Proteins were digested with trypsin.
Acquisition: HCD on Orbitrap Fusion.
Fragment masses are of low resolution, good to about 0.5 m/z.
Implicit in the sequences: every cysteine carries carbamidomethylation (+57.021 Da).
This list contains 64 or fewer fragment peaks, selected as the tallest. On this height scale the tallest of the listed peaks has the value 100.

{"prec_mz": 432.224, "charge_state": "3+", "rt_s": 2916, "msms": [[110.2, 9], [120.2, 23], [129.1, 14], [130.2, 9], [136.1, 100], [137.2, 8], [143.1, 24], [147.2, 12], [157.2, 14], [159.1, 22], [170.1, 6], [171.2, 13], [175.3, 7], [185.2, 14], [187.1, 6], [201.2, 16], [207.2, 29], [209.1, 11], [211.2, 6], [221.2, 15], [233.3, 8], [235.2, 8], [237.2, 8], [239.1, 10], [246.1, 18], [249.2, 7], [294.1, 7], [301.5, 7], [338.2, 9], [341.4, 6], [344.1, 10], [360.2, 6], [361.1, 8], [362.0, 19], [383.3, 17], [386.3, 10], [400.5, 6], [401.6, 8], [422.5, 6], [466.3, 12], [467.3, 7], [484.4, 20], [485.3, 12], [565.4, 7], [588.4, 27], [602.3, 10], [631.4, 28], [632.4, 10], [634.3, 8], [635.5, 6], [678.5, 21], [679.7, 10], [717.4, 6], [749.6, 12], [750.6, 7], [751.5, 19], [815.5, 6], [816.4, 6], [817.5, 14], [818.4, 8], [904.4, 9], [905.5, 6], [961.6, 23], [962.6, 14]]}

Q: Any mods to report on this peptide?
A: No reportable modification.

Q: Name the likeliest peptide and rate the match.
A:
1. VAYGSWFTHVK: 99%

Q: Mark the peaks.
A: 110.2 -> imm. H, 120.2 -> imm. F, 129.1 -> y1-H2O, 136.1 -> imm. Y, 143.1 -> a2, 147.2 -> y1, 159.1 -> imm. W, 171.2 -> b2, 211.2 -> y5+++, 246.1 -> y2, 383.3 -> y3, 466.3 -> y4-H2O, 484.4 -> y4, 631.4 -> y5, 632.4 -> y5 iso1, 817.5 -> y6, 818.4 -> y6 iso1, 904.4 -> y7, 905.5 -> y7 iso1, 961.6 -> y8, 962.6 -> y8 iso1

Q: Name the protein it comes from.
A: Sulfotransferase 1B1 (SULT1B1, O43704), residues 168 to 178.

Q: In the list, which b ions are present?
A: b2.

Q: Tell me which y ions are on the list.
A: y1, y2, y3, y4, y5, y6, y7 and y8.

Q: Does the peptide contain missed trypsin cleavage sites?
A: Missed cleavages: none.